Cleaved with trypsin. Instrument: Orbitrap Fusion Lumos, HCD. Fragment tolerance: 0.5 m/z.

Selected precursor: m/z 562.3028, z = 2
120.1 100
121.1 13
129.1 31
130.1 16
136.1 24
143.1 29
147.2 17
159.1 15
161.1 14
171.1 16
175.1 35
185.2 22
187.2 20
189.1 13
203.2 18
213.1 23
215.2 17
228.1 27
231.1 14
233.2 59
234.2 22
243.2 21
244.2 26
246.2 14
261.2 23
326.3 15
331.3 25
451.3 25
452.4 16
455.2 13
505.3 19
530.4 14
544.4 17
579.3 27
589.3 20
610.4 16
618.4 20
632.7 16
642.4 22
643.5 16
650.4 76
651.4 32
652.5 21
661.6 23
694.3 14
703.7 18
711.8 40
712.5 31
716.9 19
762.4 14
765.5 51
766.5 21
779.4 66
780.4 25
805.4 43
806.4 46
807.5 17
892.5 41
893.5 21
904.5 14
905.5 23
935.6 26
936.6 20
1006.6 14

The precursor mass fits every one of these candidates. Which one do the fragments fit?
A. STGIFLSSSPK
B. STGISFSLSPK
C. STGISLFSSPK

It's A: STGIFLSSSPK.

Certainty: near certain, 99%
Annotation:
- Imm-F, 120.1
- y1-H2O, 129.1
- y1, 147.2
- a2, 161.1
- b2-H2O, 171.1
- b2, 189.1
- b3-H2O, 228.1
- y2, 244.2
- b3, 246.2
- y3, 331.3
- y5, 505.3
- y6, 618.4
- y7, 765.5
- y7 iso1, 766.5
- y9, 935.6
- y9 iso1, 936.6